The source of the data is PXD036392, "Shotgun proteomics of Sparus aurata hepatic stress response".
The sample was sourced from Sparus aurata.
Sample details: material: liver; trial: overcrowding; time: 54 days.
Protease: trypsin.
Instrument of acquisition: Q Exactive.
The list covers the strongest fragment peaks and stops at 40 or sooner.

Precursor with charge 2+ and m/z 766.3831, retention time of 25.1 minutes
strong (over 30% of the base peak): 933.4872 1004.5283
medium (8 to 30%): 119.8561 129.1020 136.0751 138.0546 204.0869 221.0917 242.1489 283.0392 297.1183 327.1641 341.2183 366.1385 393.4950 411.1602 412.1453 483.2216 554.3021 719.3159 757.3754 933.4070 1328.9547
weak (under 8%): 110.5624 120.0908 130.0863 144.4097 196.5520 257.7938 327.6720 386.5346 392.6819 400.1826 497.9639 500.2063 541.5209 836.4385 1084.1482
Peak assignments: y5 at 554.3021; y8 at 836.4385; y9 at 933.4872; y10 at 1004.5283; b3-NH3 at 297.1183; b4-H2O at 411.1602; b4-NH3 at 412.1453; parent-H2O++ at 757.3754; internal GQDV at 400.1826
Sequences that fit: {"QGQDVAPAPNPGPQR": "highly likely"}
Monoisotopic mass: 1530.7539 Da
Explained intensity: 49%
Bond coverage: 4 of 14
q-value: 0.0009
Protein: Microtubule-associated protein RP/EB family member 1 (MAPRE3, A0A671Z3K3)
Species: Sparus aurata
Observed mass: 1530.752 Da
Order taken from the database: Q1-V5, A8-N10, P11-R15